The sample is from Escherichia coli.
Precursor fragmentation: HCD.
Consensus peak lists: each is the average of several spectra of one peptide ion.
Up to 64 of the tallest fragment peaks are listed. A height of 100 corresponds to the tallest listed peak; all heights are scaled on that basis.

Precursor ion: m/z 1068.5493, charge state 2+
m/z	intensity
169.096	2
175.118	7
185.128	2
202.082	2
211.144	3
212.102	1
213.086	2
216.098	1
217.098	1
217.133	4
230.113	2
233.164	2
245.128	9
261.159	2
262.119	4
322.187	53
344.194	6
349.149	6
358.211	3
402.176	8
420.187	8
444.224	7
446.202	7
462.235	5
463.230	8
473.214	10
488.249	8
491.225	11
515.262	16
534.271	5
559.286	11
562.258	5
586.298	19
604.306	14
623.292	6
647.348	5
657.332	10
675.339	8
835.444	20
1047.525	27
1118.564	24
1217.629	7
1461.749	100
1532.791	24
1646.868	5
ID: AASGGFLAPFVAPDIVWDFR 99%
Modified residues: none
Chemical formula: C103H146N24O26
Theoretical neutral mass: 2135.0840 Da
Interpreted peaks:
175.118: y1
322.187: y2
623.292: y4
835.444: y6
1047.525: y8
1118.564: y9
1217.629: y10
1461.749: y12
1532.791: y13
230.113: b3
491.225: b6
604.306: b7
675.339: b8
420.187: y3-NH3
212.102: b3-H2O
473.214: b6-H2O
586.298: b7-H2O
657.332: b8-H2O
463.230: a6
647.348: a8
169.096: int. AP
185.128: int. LA
202.082: int. SGG
213.086: int. PD
216.098: int. ASG
217.133: int. PF-CO
233.164: int. FL-CO
245.128: int. PF
261.159: int. FL
262.119: int. GGF
344.194: int. PFV
349.149: int. SGGF